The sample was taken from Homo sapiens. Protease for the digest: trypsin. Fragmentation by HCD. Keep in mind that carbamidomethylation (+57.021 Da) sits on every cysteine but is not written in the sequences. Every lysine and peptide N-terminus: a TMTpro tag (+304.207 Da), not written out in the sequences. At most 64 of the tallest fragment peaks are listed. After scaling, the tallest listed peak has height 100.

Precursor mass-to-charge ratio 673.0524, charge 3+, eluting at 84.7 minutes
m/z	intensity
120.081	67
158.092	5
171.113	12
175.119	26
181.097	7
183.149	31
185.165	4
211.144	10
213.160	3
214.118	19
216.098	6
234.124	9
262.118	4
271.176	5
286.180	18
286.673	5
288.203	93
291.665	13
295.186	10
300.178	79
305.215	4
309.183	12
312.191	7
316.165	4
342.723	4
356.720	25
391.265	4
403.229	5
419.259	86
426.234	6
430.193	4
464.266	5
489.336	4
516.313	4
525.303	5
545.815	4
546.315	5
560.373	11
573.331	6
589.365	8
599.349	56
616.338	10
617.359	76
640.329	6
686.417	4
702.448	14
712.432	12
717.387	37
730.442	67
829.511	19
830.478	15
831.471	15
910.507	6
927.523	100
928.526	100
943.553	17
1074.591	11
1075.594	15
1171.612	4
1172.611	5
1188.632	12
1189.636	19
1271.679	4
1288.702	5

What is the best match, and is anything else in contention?
1. NPTIVNFPITNVDLR	99%

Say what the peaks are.
y(1) +R (175.119), y(2) +L (288.203), y(3) +D (403.229), y(5) +NV (616.338), y(6) +T (717.387), y(7) +I (830.478), y(8) +P (927.523), y(8)^2 (464.266), y(9) +F (1074.591), y(10) +N (1188.632), b(1) +N (419.259), b(2) +P (516.313), b(3) +T (617.359), b(4) +I (730.442), b(5) +V (829.511), b(6) +N (943.553), y(1)-NH3 (158.092), y(2)-NH3 (271.176), y(8)-NH3 (910.507), y(10)-NH3 (1171.612), b(3)-H2O (599.349), b(4)-H2O (712.432), a(1) (391.265), a(3) (589.365), a(4) (702.448), PI-CO internal (183.149), IV-CO internal (185.165), PI internal (211.144), IV internal (213.160), VN internal (214.118), TN internal (216.098), NF-CO internal (234.124), NF internal (262.118), PTI internal (312.191), PITN internal (426.234), TNVD internal (430.193), PTIVN internal (525.303), PITNVD internal (640.329), F immonium (120.081), cleaved tag (305.215), y(8)+i (928.526), y(9)+i (1075.594), y(10)-NH3+i (1172.611)